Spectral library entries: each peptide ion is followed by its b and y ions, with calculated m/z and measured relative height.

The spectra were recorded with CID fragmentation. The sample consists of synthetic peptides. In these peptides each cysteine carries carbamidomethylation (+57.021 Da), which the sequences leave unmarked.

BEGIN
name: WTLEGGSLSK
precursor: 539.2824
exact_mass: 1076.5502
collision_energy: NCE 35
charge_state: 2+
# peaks
moz=234.145 intensity=0.080 annotation=y2
moz=288.134 intensity=0.230 annotation=b2
moz=347.229 intensity=0.040 annotation=y3
moz=395.719 intensity=0.040 annotation=y8 2+
moz=401.218 intensity=0.020 annotation=b3
moz=434.261 intensity=0.050 annotation=y4
moz=491.282 intensity=0.100 annotation=y5
moz=530.261 intensity=0.290 annotation=b4
moz=548.304 intensity=0.430 annotation=y6
moz=587.282 intensity=0.010 annotation=b5
moz=677.346 intensity=0.380 annotation=y7
moz=790.430 intensity=1.000 annotation=y8
moz=844.420 intensity=0.020 annotation=b8
moz=891.478 intensity=0.150 annotation=y9
moz=931.452 intensity=0.020 annotation=b9
END

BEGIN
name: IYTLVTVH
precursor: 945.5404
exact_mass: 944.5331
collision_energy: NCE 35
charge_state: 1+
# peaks
moz=356.193 intensity=0.783 annotation=y3
moz=378.202 intensity=0.217 annotation=b3
moz=455.261 intensity=0.304 annotation=y4
moz=491.286 intensity=0.261 annotation=b4
moz=568.345 intensity=0.696 annotation=y5
moz=590.355 intensity=1.000 annotation=b5
moz=669.393 intensity=0.478 annotation=y6
moz=691.403 intensity=0.783 annotation=b6
moz=790.471 intensity=0.652 annotation=b7
moz=832.456 intensity=0.130 annotation=y7
END

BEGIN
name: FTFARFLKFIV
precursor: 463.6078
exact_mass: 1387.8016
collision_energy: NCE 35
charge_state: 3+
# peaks
moz=231.170 intensity=0.021 annotation=y2
moz=249.123 intensity=0.161 annotation=b2
moz=378.239 intensity=0.032 annotation=y3
moz=385.703 intensity=0.021 annotation=b6 2+
moz=442.245 intensity=0.043 annotation=b7 2+
moz=497.316 intensity=0.118 annotation=y8 2+
moz=506.334 intensity=0.021 annotation=y4
moz=570.850 intensity=1.000 annotation=y9 2+
moz=579.827 intensity=0.021 annotation=b9 2+
moz=621.374 intensity=0.473 annotation=y10 2+
moz=636.369 intensity=0.097 annotation=b10 2+
moz=883.482 intensity=0.032 annotation=b7
END

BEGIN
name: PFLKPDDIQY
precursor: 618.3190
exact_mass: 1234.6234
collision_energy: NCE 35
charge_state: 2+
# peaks
moz=182.081 intensity=0.030 annotation=y1
moz=292.184 intensity=0.140 annotation=b5 2+
moz=310.140 intensity=0.070 annotation=y2
moz=358.213 intensity=0.040 annotation=b3
moz=407.211 intensity=0.030 annotation=b7 2+
moz=423.224 intensity=0.020 annotation=y3
moz=463.753 intensity=0.080 annotation=b8 2+
moz=486.307 intensity=0.080 annotation=b4
moz=496.258 intensity=0.020 annotation=y8 2+
moz=527.782 intensity=1.000 annotation=b9 2+
moz=698.387 intensity=0.040 annotation=b6
moz=750.330 intensity=0.080 annotation=y6
moz=813.414 intensity=0.080 annotation=b7
moz=878.425 intensity=0.040 annotation=y7
moz=926.498 intensity=0.340 annotation=b8
moz=1054.557 intensity=0.180 annotation=b9
END

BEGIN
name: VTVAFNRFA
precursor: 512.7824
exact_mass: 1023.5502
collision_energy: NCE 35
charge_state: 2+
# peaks
moz=201.123 intensity=0.250 annotation=b2
moz=237.123 intensity=0.220 annotation=y2
moz=254.137 intensity=0.120 annotation=y4 2+
moz=300.192 intensity=0.120 annotation=b3
moz=363.190 intensity=0.010 annotation=y6 2+
moz=371.229 intensity=0.310 annotation=b4
moz=393.224 intensity=0.100 annotation=y3
moz=394.724 intensity=0.190 annotation=b7 2+
moz=412.724 intensity=0.470 annotation=y7 2+
moz=463.248 intensity=0.120 annotation=y8 2+
moz=468.259 intensity=0.800 annotation=b8 2+
moz=507.267 intensity=0.320 annotation=y4
moz=632.340 intensity=0.020 annotation=b6
moz=654.336 intensity=1.000 annotation=y5
moz=725.373 intensity=0.760 annotation=y6
moz=788.441 intensity=0.370 annotation=b7
moz=824.441 intensity=0.720 annotation=y7
moz=925.489 intensity=0.020 annotation=y8
moz=935.510 intensity=0.050 annotation=b8
END

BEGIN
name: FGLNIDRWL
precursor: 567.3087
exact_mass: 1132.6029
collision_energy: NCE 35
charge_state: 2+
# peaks
moz=205.097 intensity=0.070 annotation=b2
moz=318.181 intensity=0.270 annotation=y2
moz=408.722 intensity=0.010 annotation=y6 2+
moz=432.224 intensity=0.200 annotation=b4
moz=465.264 intensity=0.150 annotation=y7 2+
moz=474.282 intensity=0.210 annotation=y3
moz=493.775 intensity=0.190 annotation=y8 2+
moz=501.761 intensity=0.740 annotation=b8 2+
moz=545.308 intensity=0.580 annotation=b5
moz=589.309 intensity=1.000 annotation=y4
moz=660.335 intensity=0.110 annotation=b6
moz=702.393 intensity=0.420 annotation=y5
moz=816.436 intensity=0.690 annotation=y6
moz=929.520 intensity=0.080 annotation=y7
moz=986.542 intensity=0.090 annotation=y8
moz=1002.516 intensity=0.080 annotation=b8
END

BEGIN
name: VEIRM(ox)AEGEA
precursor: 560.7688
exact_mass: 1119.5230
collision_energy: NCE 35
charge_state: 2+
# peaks
moz=219.098 intensity=0.020 annotation=y2
moz=229.118 intensity=0.110 annotation=b2
moz=276.119 intensity=0.080 annotation=y3
moz=342.202 intensity=0.030 annotation=b3
moz=405.162 intensity=0.050 annotation=y4
moz=423.213 intensity=0.090 annotation=b7 2+
moz=446.713 intensity=0.030 annotation=y8 2+
moz=451.724 intensity=0.130 annotation=b8 2+
moz=476.199 intensity=0.030 annotation=y5
moz=498.303 intensity=0.090 annotation=b4
moz=511.235 intensity=0.060 annotation=y9 2+
moz=516.245 intensity=1.000 annotation=b9 2+
moz=623.234 intensity=0.030 annotation=y6
moz=645.339 intensity=0.060 annotation=b5
moz=716.376 intensity=0.240 annotation=b6
moz=779.335 intensity=0.100 annotation=y7
moz=845.419 intensity=0.510 annotation=b7
moz=892.419 intensity=0.200 annotation=y8
moz=902.440 intensity=0.170 annotation=b8
moz=1021.462 intensity=0.010 annotation=y9
moz=1031.483 intensity=0.020 annotation=b9
END